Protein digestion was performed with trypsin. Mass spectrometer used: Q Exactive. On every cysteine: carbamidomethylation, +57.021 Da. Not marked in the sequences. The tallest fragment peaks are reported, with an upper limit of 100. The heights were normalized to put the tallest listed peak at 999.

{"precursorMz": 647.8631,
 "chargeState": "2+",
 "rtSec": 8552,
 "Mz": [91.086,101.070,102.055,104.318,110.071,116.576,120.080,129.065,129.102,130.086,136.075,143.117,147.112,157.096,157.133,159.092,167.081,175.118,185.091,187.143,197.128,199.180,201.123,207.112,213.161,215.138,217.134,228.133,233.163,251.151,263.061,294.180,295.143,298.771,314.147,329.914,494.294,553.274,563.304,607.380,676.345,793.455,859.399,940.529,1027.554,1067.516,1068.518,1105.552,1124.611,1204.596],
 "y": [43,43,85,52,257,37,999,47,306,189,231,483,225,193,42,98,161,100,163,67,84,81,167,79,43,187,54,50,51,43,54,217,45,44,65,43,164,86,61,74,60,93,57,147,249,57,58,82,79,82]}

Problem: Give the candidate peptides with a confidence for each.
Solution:
1) GIPSFWLTVFK - 99%

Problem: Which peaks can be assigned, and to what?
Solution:
m/z 120.08: imm(F)
m/z 143.12: a2
m/z 129.10: y1-18
m/z 1027.55: y8
m/z 147.11: y1
m/z 294.18: y2
m/z 157.10: int. PS-28
m/z 130.09: y1-17
m/z 215.14: int. LT
m/z 201.12: int. TV
m/z 494.29: y4
m/z 185.09: int. PS
m/z 167.08: int. PS-18
m/z 940.53: y7
m/z 159.09: imm(W)
m/z 793.46: y6
m/z 197.13: int. LT-18
m/z 1124.61: y9
m/z 607.38: y5
m/z 187.14: int. LT-28

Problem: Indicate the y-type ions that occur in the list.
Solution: y1, y2, y4, y5, y6, y7, y8 and y9.

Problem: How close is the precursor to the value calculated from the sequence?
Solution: Theory gives m/z 647.8633; the error is then -0.4 ppm.